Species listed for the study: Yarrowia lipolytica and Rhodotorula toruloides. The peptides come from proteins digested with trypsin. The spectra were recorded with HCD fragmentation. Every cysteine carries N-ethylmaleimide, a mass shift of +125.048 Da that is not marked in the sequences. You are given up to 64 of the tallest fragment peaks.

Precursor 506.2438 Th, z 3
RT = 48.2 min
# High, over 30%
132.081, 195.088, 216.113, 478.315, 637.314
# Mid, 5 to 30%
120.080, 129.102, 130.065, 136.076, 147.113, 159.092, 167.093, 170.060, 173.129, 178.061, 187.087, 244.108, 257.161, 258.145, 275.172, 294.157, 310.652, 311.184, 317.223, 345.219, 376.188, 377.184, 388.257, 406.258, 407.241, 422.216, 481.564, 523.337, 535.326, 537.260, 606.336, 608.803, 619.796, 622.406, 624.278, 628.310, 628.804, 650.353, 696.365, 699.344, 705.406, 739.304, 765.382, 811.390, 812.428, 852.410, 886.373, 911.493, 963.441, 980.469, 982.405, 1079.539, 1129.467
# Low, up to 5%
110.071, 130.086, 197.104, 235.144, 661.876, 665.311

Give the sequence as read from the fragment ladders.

The precursor, m/z 506.2438 with charge state 3+, has neutral mass 1515.710 Da.

In the y series, reading runs from the C-terminus and begins at water plus a proton (19.018):
y1 147.113: +128.095 = K
y2 275.172: +128.059 = Q
y3 388.257: +113.085 = L/I
y4 535.326: +147.069 = F
y5 650.353: +115.027 = D
y6 765.382: +115.029 = D
y7 852.410: +87.028 = S
y8 980.469: +128.059 = Q
y9 1079.539: +99.070 = V
Subtracting the last y ion from MH+: 437.18 = a gap that this step does not resolve

From the N-terminus, the b series, with one proton (1.007) as its origin:
b2 244.108: +243.101 = a gap, perhaps D + Q, or E + N, or G + W
b 537.260: +293.152 = a gap, perhaps H + R
b 665.311: +128.051 = Q
b 982.405: +317.094 = a gap that this step does not resolve
b 1129.467: +147.062 = F
(MH+ - H2O) less the final b ion: 369.24 = a gap that this step does not resolve

Across the two ladders, b 244.108 to the complement of y 1079.539: 194.08 = a gap, perhaps G + H

Combined: [243.101 Da][194.08 Da]VQSDDFLQK. These steps give only the mass of each gap. Mass does not tell L from I, so L stands for either.

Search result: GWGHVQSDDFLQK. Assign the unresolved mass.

243.101 Da is GW, whose residues add up to 243.101.
194.08 Da is GH, whose residues add up to 194.080.
Calculated mass 1515.711 Da; observed 1515.710 Da.

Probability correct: 99%
Fragment assignments: 110.071 -> imm. H, 120.080 -> imm. F, 129.102 -> y1-18, 130.086 -> y1-17, 147.113 -> y1, 159.092 -> imm. W, 167.093 -> int GH-28, 195.088 -> int GH, 216.113 -> a2, 244.108 -> b2, 257.161 -> y2-18, 258.145 -> y2-17, 275.172 -> y2, 294.157 -> int GHV, 376.188 -> int DFL, 388.257 -> y3, 422.216 -> int GHVQ, 535.326 -> y4, 537.260 -> b5, 608.803 -> y10(2+), 628.310 -> y11-18(2+), 628.804 -> y11-17(2+), 637.314 -> y11(2+), 650.353 -> y5, 665.311 -> b6, 765.382 -> y6, 852.410 -> y7, 963.441 -> y8-17, 980.469 -> y8, 982.405 -> b9, 1079.539 -> y9, 1129.467 -> b10